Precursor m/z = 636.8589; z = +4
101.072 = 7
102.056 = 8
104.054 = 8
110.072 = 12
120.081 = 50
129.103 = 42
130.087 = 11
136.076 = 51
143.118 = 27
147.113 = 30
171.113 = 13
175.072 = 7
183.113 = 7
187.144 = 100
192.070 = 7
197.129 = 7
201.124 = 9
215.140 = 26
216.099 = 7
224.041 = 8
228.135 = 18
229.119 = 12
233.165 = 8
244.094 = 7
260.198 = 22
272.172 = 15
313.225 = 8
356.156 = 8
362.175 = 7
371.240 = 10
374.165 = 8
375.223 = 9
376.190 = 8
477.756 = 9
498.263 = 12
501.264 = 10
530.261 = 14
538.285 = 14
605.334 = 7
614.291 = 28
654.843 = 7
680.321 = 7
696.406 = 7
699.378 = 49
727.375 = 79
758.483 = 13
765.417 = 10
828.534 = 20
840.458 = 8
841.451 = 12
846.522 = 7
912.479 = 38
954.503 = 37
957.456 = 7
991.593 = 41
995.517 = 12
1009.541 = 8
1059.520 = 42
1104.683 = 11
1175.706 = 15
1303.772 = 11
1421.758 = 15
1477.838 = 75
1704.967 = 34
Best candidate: AAREEGILGGISSGAAIYAALQVAKK (confidence 0.90)
Modified residues: none
Precursor error: -0.3 ppm
Bonds covered: 11 of 25
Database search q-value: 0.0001
Source protein: Cysteine synthase (cysK, P37887)
Protein positions: 256-281
Taxon: Bacillus subtilis
Neutral mass: 2543.406 Da
Explained peaks: 727.375 b7 | 1477.838 y15 | 136.076 imm Y | 699.378 a7 | 129.103 y1-H2O | 991.593 y9 | 954.503 b10 | 1704.967 y18 | 147.113 y1 | 614.291 b6 | 828.534 y8 | 228.135 internal-LGG | 1175.706 y11 | 1303.772 y13 | 1104.683 y10 | 130.087 y1-NH3 | 477.756 b10²⁺ | 840.458 b8 | 102.056 imm E | 216.099 internal-SGA | 101.072 imm Q

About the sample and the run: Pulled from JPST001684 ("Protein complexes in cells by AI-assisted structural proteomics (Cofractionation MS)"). Sample source (organism): Bacillus subtilis subsp. subtilis str. 168. Sample details: strain: 168. The protease used was trypsin. The instrument was Q Exactive.